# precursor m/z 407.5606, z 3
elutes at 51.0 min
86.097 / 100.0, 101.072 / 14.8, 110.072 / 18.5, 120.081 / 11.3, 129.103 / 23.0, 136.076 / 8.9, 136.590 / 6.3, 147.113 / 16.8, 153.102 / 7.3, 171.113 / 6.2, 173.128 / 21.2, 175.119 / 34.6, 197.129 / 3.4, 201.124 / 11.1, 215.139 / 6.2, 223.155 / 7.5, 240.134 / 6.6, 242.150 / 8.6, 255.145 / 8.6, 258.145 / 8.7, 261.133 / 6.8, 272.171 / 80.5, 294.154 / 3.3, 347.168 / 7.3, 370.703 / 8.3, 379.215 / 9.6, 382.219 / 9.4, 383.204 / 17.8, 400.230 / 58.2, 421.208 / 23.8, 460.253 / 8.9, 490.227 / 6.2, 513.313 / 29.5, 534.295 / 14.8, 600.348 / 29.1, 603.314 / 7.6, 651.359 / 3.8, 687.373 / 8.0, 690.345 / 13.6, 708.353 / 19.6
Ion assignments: 175.119 -> y1 +R, 272.171 -> y2 +P, 136.590 -> y2²⁺, 400.230 -> y3 +Q, 513.313 -> y4 +L, 600.348 -> y5 +S, 687.373 -> y6 +S, 258.145 -> b2 +KE, 421.208 -> b3 +Y, 534.295 -> b4 +L, 708.353 -> b6 +SS, 255.145 -> y2-NH3, 382.219 -> y3-H2O, 383.204 -> y3-NH3, 240.134 -> b2-H2O, 603.314 -> b5-H2O, 690.345 -> b6-H2O, 173.128 -> internal LS-CO, 201.124 -> internal LS, 242.150 -> internal LQ, 86.097 -> immonium L/I, 101.072 -> immonium Q, 136.076 -> immonium Y
Assignment: KEYLSSLQPR
Estimated confidence: 0.99
Close rivals: none
Modified residues: none | Error: +3.2 ppm | Intensity explained: 78% | Protein match: THO complex subunit 5 (THOC5, Q13769) | Protein's organism: Homo sapiens | Measured neutral mass: 1219.660 Da | Order taken from the database: K1-E2

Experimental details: The specimen is from Homo sapiens. Experimental condition: strain: HEK293T; material: cells. Digestion enzyme: trypsin. Fragmentation: HCD.